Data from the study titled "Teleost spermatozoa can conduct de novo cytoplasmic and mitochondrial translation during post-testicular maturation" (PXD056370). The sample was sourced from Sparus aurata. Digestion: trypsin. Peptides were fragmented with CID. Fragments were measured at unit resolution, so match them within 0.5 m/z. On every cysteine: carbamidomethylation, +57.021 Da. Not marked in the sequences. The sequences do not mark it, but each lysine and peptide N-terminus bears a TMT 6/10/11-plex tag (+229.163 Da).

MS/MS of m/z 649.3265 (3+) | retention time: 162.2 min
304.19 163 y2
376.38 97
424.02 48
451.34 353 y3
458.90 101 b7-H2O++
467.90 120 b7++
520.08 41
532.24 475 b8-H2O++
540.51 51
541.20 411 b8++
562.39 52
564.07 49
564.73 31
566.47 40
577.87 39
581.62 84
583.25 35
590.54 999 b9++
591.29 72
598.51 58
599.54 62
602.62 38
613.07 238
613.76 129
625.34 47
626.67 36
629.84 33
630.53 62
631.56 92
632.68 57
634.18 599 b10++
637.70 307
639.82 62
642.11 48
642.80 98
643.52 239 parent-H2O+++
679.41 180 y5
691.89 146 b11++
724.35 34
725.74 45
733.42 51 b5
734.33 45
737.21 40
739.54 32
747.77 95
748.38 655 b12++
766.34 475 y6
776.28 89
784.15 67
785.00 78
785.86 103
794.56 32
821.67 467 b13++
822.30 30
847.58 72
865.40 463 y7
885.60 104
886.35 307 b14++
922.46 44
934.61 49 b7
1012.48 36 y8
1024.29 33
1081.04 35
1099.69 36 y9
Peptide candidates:
1. AMGIMNSFVSDIFER 99%
Elemental formula: C83[13C]4H137N20[15N]O25S2
Theoretical neutral mass: 1944.9640 Da
Precursor error: -3.3 ppm
Matched intensity: 68%
Backbone bonds with an ion: 10 of 14
Precursor neutral mass: 1944.958 Da
Residues the ladder does not order: A1-M5